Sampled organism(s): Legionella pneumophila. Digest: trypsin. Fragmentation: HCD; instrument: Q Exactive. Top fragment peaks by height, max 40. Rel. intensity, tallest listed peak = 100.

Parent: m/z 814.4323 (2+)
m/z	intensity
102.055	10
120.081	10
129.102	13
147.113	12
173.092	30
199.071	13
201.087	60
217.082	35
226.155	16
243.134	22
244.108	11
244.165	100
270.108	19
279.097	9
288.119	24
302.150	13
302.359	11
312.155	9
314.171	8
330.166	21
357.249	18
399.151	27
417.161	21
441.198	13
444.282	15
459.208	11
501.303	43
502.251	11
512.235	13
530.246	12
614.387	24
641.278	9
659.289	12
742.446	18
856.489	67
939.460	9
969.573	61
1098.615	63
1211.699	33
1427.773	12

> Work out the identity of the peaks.
147.113 y1
244.165 y2
357.249 y3
444.282 y4
501.303 y5
614.387 y6
742.446 y7
856.489 y8
969.573 y9
1098.615 y10
1211.699 y11
1427.773 y13
201.087 b2
288.119 b3
417.161 b4
530.246 b5
659.289 b6
129.102 y1-H2O
226.155 y2-H2O
270.108 b3-H2O
399.151 b4-H2O
512.235 b5-H2O
641.278 b6-H2O
173.092 a2
502.251 a5
199.071 int ES-H2O
217.082 int ES
243.134 int EL
312.155 int SEL-H2O
330.166 int SEL
459.208 int ESEL
102.055 immonium E

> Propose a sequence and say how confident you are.
AESELELNQLGSLPK
Confidence: 99%
Also possible: none close

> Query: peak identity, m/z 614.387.
m/z 614.387: y6, the last 6 residues (LGSLPK), charge 1+.

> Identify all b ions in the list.
b2, b3, b4, b5 and b6.